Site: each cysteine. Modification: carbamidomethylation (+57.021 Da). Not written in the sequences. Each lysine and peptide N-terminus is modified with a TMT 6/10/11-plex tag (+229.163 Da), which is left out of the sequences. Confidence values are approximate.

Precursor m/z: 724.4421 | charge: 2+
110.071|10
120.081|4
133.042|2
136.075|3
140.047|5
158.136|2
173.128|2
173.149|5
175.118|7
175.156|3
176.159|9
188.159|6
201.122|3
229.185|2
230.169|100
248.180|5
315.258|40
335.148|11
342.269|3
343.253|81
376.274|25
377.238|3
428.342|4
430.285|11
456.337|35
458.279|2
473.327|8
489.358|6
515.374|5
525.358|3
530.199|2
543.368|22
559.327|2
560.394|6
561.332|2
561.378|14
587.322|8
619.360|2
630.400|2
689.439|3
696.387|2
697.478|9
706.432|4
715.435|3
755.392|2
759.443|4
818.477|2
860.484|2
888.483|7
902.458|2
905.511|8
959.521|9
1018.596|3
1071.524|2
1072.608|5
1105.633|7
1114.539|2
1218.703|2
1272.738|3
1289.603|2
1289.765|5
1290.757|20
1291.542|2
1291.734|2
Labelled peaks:
  173.128 internal SI-CO
  201.122 internal SI
  230.169 cleaved tag
  315.258 a1
  343.253 b1
  376.274 y1
  430.285 b2
  489.358 y2
  515.374 a3
  525.358 b3-H2O
  543.368 b3
  560.394 y3
  630.400 b4
  689.439 y4
  715.435 prec-H2O 2+
  759.443 b5
  818.477 y5
  860.484 a6
  888.483 b6
  905.511 y6
  959.521 b7
  1018.596 y7
  1072.608 b8
  1105.633 y8
Match: LSISEEAIK
Match confidence: confident, 99%
PTMs: only the fixed ones
Formula: C59[13C]8H116N12[15N]2O20
Backbone bonds with an ion: 8 of 8
Residues whose order the peaks leave open: none

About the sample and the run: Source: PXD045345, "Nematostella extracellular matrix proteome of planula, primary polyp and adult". In terms of species, the sample is from Nematostella vectensis. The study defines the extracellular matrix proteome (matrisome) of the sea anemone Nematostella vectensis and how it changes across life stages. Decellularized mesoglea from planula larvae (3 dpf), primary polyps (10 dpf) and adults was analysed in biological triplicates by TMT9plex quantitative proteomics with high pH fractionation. Conditions of this sample: material: decellularized mesoglea (extracellular matrix). Proteins were subjected to digestion with trypsin. The mass spectrometer used for acquisition was Q Exactive.